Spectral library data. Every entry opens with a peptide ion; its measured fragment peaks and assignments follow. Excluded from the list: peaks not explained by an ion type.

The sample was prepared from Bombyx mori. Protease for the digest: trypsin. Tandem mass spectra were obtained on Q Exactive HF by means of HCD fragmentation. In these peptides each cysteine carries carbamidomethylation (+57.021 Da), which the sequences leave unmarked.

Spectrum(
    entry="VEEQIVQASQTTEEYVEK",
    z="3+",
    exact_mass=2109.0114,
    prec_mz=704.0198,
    peaks=[(129.103, 96, "y1-H2O"), (130.087, 36, "y1-NH3"), (136.076, 68, "imm Y"), (147.113, 55, "y1"), (201.124, 48, "a2"), (229.119, 47, "b2"), (258.145, 21, "y2-H2O"), (276.156, 18, "y2"), (375.223, 12, "y3"), (486.221, 22, "b4"), (538.289, 16, "y4"), (599.306, 50, "b5"), (667.332, 21, "y5"), (698.010, 100, "prec-H2O^3"), (796.374, 28, "y6"), (826.434, 18, "b7"), (897.417, 44, "y7"), (998.467, 63, "y8"), (1109.504, 16, "y9-NH3"), (1126.531, 19, "y9"), (1213.561, 20, "y10"), (1284.598, 16, "y11")]
)
How sure: firm